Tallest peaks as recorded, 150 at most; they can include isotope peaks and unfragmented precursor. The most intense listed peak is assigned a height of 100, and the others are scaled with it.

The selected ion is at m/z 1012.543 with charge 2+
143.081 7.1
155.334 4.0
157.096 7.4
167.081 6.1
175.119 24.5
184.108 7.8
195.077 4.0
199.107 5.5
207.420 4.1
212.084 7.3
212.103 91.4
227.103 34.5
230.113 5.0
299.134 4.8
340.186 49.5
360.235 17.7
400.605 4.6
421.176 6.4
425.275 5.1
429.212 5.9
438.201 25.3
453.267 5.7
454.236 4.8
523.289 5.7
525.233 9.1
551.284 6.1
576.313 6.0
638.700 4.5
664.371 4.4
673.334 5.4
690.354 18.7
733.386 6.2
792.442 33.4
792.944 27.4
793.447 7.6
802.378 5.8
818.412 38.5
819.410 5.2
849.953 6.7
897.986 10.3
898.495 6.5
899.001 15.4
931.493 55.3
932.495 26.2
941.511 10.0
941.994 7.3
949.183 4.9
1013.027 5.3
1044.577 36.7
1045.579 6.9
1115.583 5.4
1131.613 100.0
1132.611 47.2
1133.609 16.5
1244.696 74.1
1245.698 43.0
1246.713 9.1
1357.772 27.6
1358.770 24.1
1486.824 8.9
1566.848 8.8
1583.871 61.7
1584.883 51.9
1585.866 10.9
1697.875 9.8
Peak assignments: 175.119 y_1; 360.235 y_3; 576.313 y_5; 690.354 y_6; 818.412 y_7; 931.493 y_8; 1044.577 y_9; 1131.613 y_10; 1244.696 y_11; 1357.772 y_12; 1486.824 y_13; 1583.871 y_14; 792.442 y_14 2+; 897.986 y_16 2+; 941.511 y_17 2+; 143.081 b_1; 230.113 b_2; 673.334 y_6-NH3; 1566.848 y_14-NH3; 212.103 b_2-H2O; 199.107 PE-CO internal; 227.103 PE internal; 299.134 SPN internal; 340.186 PEL internal; 438.201 PNPE internal; 453.267 PELL internal; 551.284 PNPEL internal; 792.944 y_14 2+ isotope; 793.447 y_14 2+ 2nd isotope; 819.410 y_7 isotope; 898.495 y_16 2+ isotope; 932.495 y_8 isotope; 1045.579 y_9 isotope; 1132.611 y_10 isotope; 1133.609 y_10 2nd isotope; 1245.698 y_11 isotope; 1358.770 y_12 isotope; 1584.883 y_14 isotope
Best hit: [+43.0058]-VSPNPELLSLLQNSEGKR
Confidence: 99%
Alternative assignments: none
Mods: carbamylation on the N-terminus
Explained intensity: 85%
Cleavages seen: 14 of 17
Source protein: Synaptopodin-2 (SYNPO2, Q9UMS6)
Location: 704-721
Protein's organism: Homo sapiens
Neutral mass: 2023.071 Da
Order not shown by the fragments: P3-N4, S14-E15, G16-K17

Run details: organism=Homo sapiens. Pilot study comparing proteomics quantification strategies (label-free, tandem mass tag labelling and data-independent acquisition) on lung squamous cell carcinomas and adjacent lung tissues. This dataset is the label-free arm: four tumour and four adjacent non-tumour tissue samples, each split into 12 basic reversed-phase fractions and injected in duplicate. Peptides were generated by digestion with trypsin. Method used for fragmentation: HCD.